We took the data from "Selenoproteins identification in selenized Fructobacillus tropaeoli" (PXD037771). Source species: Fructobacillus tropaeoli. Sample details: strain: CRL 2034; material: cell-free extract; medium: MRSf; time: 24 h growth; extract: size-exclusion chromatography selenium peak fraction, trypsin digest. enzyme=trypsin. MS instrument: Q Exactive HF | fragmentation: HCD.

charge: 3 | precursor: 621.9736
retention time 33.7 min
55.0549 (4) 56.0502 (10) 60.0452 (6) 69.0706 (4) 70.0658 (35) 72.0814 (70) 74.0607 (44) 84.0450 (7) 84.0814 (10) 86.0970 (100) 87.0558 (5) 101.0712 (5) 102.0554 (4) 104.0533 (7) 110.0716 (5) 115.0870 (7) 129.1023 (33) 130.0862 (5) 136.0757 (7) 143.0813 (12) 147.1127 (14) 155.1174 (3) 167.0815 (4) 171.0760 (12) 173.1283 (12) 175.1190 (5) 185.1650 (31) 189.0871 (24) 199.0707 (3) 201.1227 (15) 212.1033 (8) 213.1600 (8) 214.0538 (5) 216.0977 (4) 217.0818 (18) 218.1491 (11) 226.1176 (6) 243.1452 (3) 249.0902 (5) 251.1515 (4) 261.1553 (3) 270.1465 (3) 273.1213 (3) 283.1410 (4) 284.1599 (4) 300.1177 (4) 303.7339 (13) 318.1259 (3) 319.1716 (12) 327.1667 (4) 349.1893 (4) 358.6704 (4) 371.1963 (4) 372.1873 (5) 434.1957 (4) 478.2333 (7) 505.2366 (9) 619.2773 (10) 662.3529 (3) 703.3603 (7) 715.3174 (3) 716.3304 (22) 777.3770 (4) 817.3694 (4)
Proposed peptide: LSTSVGNTSTVTPNADSGR (highly likely)
PTMs: none
Elemental formula: C74H126N24O32
Monoisotopic mass: 1862.8970 Da
Precursor error: +1.1 ppm
Organism: Fructobacillus tropaeoli
Neutral mass: 1862.899 Da
Identified fragments: 60.0452 Imm-S; 70.0658 Imm-P; 72.0814 Imm-V; 74.0607 Imm-T; 86.0970 Imm-L/I; 87.0558 Imm-N; 171.0760 internal ST-18; 173.1283 a2; 175.1190 y1; 189.0871 internal ST; 201.1227 b2; 212.1033 internal PN; 216.0977 internal NT; 283.1410 internal PNA; 284.1599 b3-18; 319.1716 y3; 358.6704 y7^2+; 371.1963 b4-18; 372.1873 internal VGNT; 434.1957 y4; 505.2366 y5; 619.2773 y6; 716.3304 y7; 817.3694 y8